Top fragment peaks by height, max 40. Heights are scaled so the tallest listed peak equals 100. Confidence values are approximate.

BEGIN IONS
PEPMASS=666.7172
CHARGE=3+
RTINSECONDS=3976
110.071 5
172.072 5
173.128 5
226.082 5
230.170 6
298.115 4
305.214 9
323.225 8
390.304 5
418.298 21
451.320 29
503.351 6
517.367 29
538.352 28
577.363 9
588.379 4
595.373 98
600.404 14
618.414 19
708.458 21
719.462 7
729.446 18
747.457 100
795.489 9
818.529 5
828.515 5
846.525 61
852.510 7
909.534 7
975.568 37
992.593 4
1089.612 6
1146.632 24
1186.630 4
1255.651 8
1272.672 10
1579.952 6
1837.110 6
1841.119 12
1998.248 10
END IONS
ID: [TMTpro]-LVTEVENGGSLGSK[TMTpro] (99%)
Calculated mass: 1997.1290 Da | Precursor mass error: +0.4 ppm | Matched intensity: 87% | Bonds covered: 13 of 13 | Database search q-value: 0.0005 | Precursor neutral mass: 1997.130 Da | Specificity: one end was not made by the enzyme | Residues whose order the peaks leave open: none
Assignments: 172.072 = internal NG | 305.214 = whole tag | 390.304 = a1 | 418.298 = b1 | 451.320 = y1 | 517.367 = b2 | 538.352 = y2 | 577.363 = y3-H2O | 595.373 = y3 | 600.404 = b3-H2O | 618.414 = b3 | 708.458 = y4 | 719.462 = a4 | 729.446 = b4-H2O | 747.457 = b4 | 795.489 = y5 | 818.529 = a5 | 828.515 = b5-H2O | 846.525 = b5 | 852.510 = y6 | 909.534 = y7 | 975.568 = b6 | 1089.612 = b7 | 1146.632 = b8 | 1186.630 = b9-NH3 | 1272.672 = b10-H2O

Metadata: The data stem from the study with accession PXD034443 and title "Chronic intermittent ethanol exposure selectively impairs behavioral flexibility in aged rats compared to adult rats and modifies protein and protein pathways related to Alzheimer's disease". The sample is from Rattus norvegicus. Sample details: material: hippocampus; time: aged (70 weeks old at start); tmt mix: ethanol gavage and water gavage rats; fraction: 3. Cleaved with trypsin. Measured on Q Exactive HF.